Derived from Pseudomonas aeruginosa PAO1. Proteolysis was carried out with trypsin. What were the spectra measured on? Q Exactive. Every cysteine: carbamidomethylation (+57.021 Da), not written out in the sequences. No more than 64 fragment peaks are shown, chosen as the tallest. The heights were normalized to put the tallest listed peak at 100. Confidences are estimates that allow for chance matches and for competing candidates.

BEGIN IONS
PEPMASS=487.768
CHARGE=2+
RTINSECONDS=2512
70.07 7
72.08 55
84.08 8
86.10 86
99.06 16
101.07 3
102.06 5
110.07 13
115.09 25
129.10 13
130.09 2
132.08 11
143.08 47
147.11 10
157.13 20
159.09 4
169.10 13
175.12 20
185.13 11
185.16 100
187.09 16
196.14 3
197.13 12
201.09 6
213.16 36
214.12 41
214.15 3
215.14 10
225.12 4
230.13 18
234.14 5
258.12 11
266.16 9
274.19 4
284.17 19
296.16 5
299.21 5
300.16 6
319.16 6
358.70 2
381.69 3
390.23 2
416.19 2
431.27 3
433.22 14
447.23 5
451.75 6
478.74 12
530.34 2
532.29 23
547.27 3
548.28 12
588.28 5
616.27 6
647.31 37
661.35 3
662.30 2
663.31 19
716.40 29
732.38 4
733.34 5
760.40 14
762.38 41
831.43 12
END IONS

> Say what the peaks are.
  72.08 immonium V
  84.08 immonium K-17
  86.10 immonium L/I
  110.07 immonium H
  129.10 y1-18
  130.09 y1-17
  147.11 y1
  185.16 a2
  213.16 b2
  266.16 y2-18
  284.17 y2
  381.69 y6(2+)
  447.23 y3
  548.28 y4
  663.31 y5
  762.38 y6

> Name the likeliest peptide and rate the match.
VIVDTYHK - very high
Likely co-fragmented peptide: AAALDVNSGR, charge 2, m/z 487.26; its peaks: b2 143.08, y1 175.12, b3 214.12, y4 433.22, y5 532.29, y6 647.31, y7 760.40, y8 831.43